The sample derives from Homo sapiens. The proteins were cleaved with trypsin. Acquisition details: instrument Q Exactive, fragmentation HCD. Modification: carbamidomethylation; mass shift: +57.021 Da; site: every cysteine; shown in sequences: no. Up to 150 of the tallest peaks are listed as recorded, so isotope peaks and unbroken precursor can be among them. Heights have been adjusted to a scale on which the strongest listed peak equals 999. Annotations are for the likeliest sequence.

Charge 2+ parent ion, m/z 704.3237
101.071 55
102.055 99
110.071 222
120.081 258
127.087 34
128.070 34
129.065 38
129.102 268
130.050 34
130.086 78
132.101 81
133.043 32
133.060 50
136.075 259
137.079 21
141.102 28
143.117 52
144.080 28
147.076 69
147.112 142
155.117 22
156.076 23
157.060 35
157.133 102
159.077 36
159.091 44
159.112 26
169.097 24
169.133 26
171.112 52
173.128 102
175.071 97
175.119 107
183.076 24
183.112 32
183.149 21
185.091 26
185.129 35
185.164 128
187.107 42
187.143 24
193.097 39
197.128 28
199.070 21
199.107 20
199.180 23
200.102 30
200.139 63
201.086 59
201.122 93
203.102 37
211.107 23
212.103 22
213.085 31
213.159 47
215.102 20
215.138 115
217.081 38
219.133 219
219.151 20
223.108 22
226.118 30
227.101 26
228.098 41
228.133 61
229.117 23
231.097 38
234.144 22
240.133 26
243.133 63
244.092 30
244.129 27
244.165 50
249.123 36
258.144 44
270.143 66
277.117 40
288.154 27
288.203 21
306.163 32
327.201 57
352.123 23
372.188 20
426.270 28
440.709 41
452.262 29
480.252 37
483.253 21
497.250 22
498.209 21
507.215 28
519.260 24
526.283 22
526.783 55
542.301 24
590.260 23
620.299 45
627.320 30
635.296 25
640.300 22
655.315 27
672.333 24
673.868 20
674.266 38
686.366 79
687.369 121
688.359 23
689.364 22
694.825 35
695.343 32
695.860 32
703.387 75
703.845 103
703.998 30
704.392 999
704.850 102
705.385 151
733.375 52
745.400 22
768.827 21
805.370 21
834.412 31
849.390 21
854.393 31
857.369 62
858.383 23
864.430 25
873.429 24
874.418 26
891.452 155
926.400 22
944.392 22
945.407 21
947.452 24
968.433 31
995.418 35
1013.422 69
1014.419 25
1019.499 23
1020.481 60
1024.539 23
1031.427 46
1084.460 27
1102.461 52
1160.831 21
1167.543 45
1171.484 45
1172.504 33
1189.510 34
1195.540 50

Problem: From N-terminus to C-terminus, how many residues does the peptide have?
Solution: Number of residues: 14.

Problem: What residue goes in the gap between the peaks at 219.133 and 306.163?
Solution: Subtraction gives 87.030, which matches the residue mass of serine (S) (87.032).

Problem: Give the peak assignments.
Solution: immonium H (110.071), immonium F (120.081), y1 (132.101), a2 (157.133), b2 (185.129), y2-18 (201.122), y2 (219.133), a3 (244.165), y3-18 (288.154), y3 (306.163), a5 (452.262), b5 (480.252), b10-18^2 (507.215), b6 (627.320), b8 (857.369), b9-18 (926.400), b9 (944.392), b10-18 (1013.422), b10-18 13C (1014.419), b10 (1031.427), b11-18 (1084.460), b11 (1102.461), b12-18 (1171.484), b12 (1189.510)

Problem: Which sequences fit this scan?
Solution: AISAHFDDSSASSL
Assignment confidence: 99%
Other possibilities: none close

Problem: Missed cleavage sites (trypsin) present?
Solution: The peptide contains none.

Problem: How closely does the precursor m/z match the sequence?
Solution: The theoretical value, m/z 704.3230, yields a relative error of +1.0 ppm.